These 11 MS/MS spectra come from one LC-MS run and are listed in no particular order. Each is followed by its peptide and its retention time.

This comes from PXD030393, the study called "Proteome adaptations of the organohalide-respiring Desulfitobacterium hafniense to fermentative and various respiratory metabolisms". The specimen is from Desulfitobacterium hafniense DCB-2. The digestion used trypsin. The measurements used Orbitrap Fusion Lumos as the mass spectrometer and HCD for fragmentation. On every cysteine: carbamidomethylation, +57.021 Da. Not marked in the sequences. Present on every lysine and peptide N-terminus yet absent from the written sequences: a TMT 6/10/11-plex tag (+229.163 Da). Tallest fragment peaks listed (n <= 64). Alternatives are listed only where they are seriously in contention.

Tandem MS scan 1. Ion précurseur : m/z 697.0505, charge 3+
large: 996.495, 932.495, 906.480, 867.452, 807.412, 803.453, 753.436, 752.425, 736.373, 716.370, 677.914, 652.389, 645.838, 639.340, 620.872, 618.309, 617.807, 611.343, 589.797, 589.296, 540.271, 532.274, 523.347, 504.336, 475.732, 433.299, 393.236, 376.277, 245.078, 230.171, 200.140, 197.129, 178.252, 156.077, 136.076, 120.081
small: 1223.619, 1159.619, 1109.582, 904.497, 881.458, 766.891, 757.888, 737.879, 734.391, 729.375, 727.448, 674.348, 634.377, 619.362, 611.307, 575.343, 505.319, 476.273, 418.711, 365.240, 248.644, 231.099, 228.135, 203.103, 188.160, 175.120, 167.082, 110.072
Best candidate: YM[+15.9949]VLDEINITEFK
Confidence: 0.99
Fragment matches:
120.08: Imm-F
136.08: Imm-Y
200.14: int IN-CO
203.10: int TE-CO
228.14: int IN
230.17: cleaved tag
231.10: int TE
245.08: int DE
365.24: a1
376.28: y1
393.24: b1
476.27: b2-CH4SO
523.35: y2
540.27: b2
575.34: b3-CH4SO
611.34: a3
634.38: y3-H2O
639.34: b3
652.39: y3
752.43: b4
753.44: y4
803.45: b5-CH4SO
867.45: b5
932.50: b6-CH4SO
996.50: b6
1109.58: b7
1159.62: b8-CH4SO
1223.62: b8
tR = 114.2 min

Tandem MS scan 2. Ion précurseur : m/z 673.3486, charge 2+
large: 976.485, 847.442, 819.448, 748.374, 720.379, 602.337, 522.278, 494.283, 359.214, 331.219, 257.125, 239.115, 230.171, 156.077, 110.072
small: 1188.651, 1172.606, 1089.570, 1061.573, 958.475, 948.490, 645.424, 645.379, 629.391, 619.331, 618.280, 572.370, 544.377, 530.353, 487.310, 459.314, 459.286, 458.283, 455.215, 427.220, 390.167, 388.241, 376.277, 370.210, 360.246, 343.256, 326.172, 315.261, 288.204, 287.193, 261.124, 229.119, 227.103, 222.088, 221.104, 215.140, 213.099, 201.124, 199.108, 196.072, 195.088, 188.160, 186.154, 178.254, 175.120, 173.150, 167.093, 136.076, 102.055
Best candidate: EYPEVELTH
Confidence: 0.99
Fragment matches:
102.06: Imm-E
110.07: Imm-H
136.08: Imm-Y
156.08: y1
199.11: int PE-CO
201.12: int EV-CO
215.14: int LT
227.10: int PE
229.12: int EV
230.17: cleaved tag
239.12: y2-H2O
257.13: y2
261.12: int YP
326.17: int PEV
331.22: a1
359.21: b1
370.21: y3
390.17: int YPE
455.22: int PEVE
494.28: a2
522.28: b2
619.33: b3
720.38: a4
748.37: b4
819.45: a5
847.44: b5
948.49: a6
958.48: b6-H2O
976.49: b6
1061.57: a7
1089.57: b7
1172.61: b8-H2O
tR = 76.5 min

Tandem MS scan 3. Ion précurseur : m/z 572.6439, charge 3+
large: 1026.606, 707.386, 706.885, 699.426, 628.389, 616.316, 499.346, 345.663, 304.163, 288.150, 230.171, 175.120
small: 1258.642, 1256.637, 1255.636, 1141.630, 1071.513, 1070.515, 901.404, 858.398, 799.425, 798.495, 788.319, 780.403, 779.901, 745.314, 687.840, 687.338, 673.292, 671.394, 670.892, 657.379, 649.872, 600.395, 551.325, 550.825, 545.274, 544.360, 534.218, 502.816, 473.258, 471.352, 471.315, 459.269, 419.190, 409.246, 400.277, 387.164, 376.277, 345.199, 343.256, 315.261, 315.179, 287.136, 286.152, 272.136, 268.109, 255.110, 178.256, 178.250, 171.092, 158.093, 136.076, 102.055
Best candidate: LGVEAVLDDRDER
Confidence: 0.99
Fragment matches:
102.06: Imm-E
158.09: y1-NH3
175.12: y1
230.17: cleaved tag
272.14: int DR
286.15: y2-H2O
287.14: y2-NH3
288.15: y4 2+
304.16: y2
315.26: a1
343.26: b1
345.66: y5 2+
387.16: int DDR
400.28: b2
419.19: y3
471.35: a3
499.35: b3
600.40: a4
628.39: b4
673.29: y5-NH3
687.34: y12 2+
699.43: b5
706.89: b11 2+
788.32: y6-NH3
798.50: b6
901.40: y7-NH3
1026.61: b8
1071.51: y9-NH3
1141.63: b9
tR = 81.8 min

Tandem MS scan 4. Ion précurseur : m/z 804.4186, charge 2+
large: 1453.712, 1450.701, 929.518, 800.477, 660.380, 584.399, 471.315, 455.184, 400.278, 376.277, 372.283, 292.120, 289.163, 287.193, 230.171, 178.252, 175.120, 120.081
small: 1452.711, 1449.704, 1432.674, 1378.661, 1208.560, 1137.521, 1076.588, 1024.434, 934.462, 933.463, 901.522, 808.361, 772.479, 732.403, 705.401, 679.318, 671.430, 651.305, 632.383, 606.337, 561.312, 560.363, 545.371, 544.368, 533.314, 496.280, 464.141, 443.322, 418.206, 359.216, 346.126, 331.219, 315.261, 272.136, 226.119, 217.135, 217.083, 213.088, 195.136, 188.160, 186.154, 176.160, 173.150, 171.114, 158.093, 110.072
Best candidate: GLALSEEFNENR
Confidence: 0.99
Fragment matches:
120.08: Imm-F
158.09: y1-NH3
175.12: y1
230.17: cleaved tag
272.14: y2-NH3
287.19: b1
289.16: y2
346.13: int SEE
372.28: a2
400.28: b2
418.21: y3
443.32: a3
471.32: b3
584.40: b4
671.43: b5
679.32: y5
772.48: a6
800.48: b6
808.36: y6
901.52: a7
929.52: b7
1024.43: y8
1076.59: b8
1137.52: y9
1208.56: y10
tR = 83.1 min

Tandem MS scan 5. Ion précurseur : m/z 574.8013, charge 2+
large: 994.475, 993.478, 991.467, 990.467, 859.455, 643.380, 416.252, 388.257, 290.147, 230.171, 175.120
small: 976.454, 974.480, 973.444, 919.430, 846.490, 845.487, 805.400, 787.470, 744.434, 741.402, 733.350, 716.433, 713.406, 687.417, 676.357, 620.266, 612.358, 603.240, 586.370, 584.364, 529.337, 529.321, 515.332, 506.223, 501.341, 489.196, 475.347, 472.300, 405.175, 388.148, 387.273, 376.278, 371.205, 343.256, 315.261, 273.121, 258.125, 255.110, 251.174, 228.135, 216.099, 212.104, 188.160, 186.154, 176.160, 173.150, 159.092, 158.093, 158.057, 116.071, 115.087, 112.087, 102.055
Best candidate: WINTDDR
Confidence: 0.99
Fragment matches:
112.09: Imm-R-NH3
158.09: y1-NH3
159.09: Imm-W
175.12: y1
216.10: int NT
228.14: int IN
230.17: cleaved tag
273.12: y2-NH3
290.15: y2
388.15: y3-NH3
388.26: a1
405.18: y3
416.25: b1
489.20: y4-NH3
501.34: a2
506.22: y4
529.34: b2
603.24: y5-NH3
620.27: y5
643.38: b3
716.43: a4
733.35: y6
744.43: b4
859.46: b5
974.48: b6
tR = 70.4 min

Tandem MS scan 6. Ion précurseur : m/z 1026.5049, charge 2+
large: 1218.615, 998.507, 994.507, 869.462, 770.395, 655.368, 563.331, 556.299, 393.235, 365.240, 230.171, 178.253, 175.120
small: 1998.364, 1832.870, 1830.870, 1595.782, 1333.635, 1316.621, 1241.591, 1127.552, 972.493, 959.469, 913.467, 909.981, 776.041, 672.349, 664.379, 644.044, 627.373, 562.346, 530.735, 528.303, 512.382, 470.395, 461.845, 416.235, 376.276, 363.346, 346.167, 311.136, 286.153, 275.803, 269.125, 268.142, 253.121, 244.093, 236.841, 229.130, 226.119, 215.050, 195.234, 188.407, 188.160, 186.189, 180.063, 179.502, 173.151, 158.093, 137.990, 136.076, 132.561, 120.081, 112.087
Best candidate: YYVDVEENM[+15.9949]TLFQR
Confidence: 0.99
Fragment matches:
112.09: Imm-R-NH3
120.08: Imm-F
136.08: Imm-Y
158.09: y1-NH3
175.12: y1
230.17: cleaved tag
244.09: int EN
286.15: y2-NH3
365.24: a1
393.24: b1
528.30: a2
556.30: b2
563.33: y4
627.37: a3
655.37: b3
664.38: y5
770.40: b4
869.46: b5
994.51: precursor-CH4SO 2+
998.51: b6
1127.55: b7
1218.62: y10-CH4SO
1241.59: b8
1333.64: y11-CH4SO
1595.78: y13-CH4SO
tR = 93.5 min

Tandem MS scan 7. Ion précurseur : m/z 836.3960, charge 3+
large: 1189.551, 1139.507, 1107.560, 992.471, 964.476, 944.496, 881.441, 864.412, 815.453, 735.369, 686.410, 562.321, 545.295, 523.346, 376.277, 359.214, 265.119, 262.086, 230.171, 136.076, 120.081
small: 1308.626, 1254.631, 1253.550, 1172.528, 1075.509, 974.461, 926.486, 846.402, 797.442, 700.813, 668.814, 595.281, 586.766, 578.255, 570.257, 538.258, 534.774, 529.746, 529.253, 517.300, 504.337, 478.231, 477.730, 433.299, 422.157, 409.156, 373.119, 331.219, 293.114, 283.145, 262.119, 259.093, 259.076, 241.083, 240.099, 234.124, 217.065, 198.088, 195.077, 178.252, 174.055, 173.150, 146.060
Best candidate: EWW[+3.9949]EQM[+15.9949]NFYEEYFK
Confidence: 0.90
Fragment matches:
120.08: Imm-F
136.08: Imm-Y
230.17: cleaved tag
234.12: int NF-CO
241.08: int EE-H2O
259.09: int EE
262.09: int M[+15.9949]N
262.12: int NF
265.12: int YE-CO
293.11: int YE
331.22: a1
359.21: b1
376.28: y1
409.16: int M[+15.9949]NF
422.16: int YEE
517.30: a2
523.35: y2
545.30: b2
686.41: y3
735.37: b3
797.44: y4-H2O
815.45: y4
846.40: b4-H2O
864.41: b4
926.49: y5-H2O
944.50: y5
964.48: a5
974.46: b5-H2O
992.47: b5
1075.51: b6-CH4SO
1107.56: y6
1139.51: b6
1189.55: b7-CH4SO
1253.55: b7
1254.63: y7
tR = 113.9 min

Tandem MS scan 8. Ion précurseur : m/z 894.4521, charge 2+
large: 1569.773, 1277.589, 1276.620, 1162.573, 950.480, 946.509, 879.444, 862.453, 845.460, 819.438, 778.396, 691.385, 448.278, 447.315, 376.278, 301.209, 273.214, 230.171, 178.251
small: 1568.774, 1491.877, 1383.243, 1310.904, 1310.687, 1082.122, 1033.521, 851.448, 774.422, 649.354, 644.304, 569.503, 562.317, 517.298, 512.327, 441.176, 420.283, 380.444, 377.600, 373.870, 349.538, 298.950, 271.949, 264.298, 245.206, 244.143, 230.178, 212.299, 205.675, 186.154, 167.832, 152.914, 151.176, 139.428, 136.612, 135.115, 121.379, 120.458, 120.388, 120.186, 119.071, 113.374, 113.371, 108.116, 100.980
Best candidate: AFNSETAM[+15.9949]EDAK
Confidence: 0.99
Fragment matches:
230.17: cleaved tag
273.21: a1
301.21: b1
376.28: y1
420.28: a2
447.32: y2
448.28: b2
562.32: b3
649.35: b4
691.39: y4
774.42: y5-CH4SO
778.40: b5
845.46: y6-CH4SO
851.45: a6
862.45: precursor-CH4SO 2+
879.44: b6
946.51: y7-CH4SO
950.48: b7
1033.52: b8-CH4SO
1276.62: y10-CH4SO
1277.59: b10-CH4SO
tR = 65.9 min

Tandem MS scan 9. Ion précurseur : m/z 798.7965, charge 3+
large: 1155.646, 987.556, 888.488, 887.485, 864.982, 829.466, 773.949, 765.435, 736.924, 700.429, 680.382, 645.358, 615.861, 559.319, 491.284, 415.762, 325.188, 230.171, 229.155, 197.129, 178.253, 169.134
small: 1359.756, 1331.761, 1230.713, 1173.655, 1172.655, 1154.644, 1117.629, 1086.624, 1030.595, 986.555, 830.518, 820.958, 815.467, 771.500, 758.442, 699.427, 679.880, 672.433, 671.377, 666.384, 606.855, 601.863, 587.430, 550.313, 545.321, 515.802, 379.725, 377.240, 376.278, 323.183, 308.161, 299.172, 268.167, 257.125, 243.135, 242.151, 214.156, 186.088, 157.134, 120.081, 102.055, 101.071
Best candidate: KQDAESLELGQALQPVPL
Confidence: 0.99
Fragment matches:
101.07: Imm-Q
102.06: Imm-E
169.13: int PV-CO
186.09: int GQ
197.13: int PV
214.16: int LQ-CO
229.16: y2
230.17: cleaved tag
242.15: int LQ
243.14: int LE
257.13: int GQA
299.17: int LGQ
325.19: int QPV
415.76: b3 2+
515.80: b5 2+
550.31: b6-H2O 2+
559.32: b6 2+
587.43: b1
606.86: b7-H2O 2+
615.86: b7 2+
671.38: b8-H2O 2+
680.38: b8 2+
736.92: b9 2+
765.44: b10 2+
820.96: b11-NH3 2+
829.47: b11 2+
830.52: b3
864.98: b12 2+
1030.60: b5
1117.63: b6
1230.71: b7
1331.76: a8
1359.76: b8
tR = 106.8 min

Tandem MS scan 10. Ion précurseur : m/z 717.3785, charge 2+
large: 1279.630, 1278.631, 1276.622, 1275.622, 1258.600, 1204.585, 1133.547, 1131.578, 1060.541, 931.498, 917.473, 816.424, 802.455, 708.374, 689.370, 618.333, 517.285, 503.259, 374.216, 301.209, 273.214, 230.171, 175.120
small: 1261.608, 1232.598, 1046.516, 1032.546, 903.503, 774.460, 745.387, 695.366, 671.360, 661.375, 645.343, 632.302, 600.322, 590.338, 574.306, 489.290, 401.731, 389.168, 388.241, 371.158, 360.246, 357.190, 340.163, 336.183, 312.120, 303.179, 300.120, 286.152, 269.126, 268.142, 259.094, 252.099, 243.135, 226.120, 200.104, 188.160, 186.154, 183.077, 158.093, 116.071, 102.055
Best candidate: ASETAIEEAQR
Confidence: 0.99
Fragment matches:
102.06: Imm-E
158.09: y1-NH3
175.12: y1
200.10: int AQ
230.17: cleaved tag
243.14: int IE
259.09: int EE
273.21: a1
286.15: y2-NH3
301.21: b1
303.18: y2
357.19: y3-NH3
360.25: a2
374.22: y3
388.24: b2
389.17: int SETA
489.29: a3
503.26: y4
517.29: b3
590.34: a4
600.32: b4-H2O
618.33: b4
632.30: y5
661.38: a5
671.36: b5-H2O
689.37: b5
708.37: precursor-H2O 2+
745.39: y6
774.46: a6
802.46: b6
816.42: y7
903.50: a7
917.47: y8
931.50: b7
1032.55: a8
1046.52: y9
1060.54: b8
1131.58: b9
1133.55: y10
tR = 57.6 min

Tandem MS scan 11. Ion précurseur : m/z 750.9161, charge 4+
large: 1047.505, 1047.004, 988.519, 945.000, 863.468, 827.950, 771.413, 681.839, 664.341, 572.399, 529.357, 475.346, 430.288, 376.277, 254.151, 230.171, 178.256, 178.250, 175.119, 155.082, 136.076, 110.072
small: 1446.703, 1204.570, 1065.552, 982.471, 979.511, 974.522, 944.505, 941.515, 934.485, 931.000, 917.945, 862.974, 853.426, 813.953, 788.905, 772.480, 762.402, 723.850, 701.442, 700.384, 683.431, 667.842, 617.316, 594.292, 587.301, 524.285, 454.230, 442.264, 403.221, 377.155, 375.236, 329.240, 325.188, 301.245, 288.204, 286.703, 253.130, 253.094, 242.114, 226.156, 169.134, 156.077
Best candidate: VTVPAQ[+0.9840]DRDDLTLAYSPGVAEPVK
Confidence: 0.95
Fragment matches:
136.08: Imm-Y
155.08: int PG
230.17: cleaved tag
242.11: int SPG
254.15: int PGV
286.70: y3 2+
301.25: a1
325.19: int PGVA
329.24: b1
376.28: y1
430.29: b2
454.23: int PGVAE
475.35: y2
529.36: b3
572.40: y3
664.34: b10 2+
683.43: y4-H2O
701.44: y4
762.40: b12-H2O 2+
771.41: b12 2+
772.48: y5
827.95: b13 2+
863.47: b14 2+
941.52: b7
945.00: b15 2+
979.51: b16-H2O 2+
988.52: b16 2+
1065.55: b18 2+
tR = 94.1 min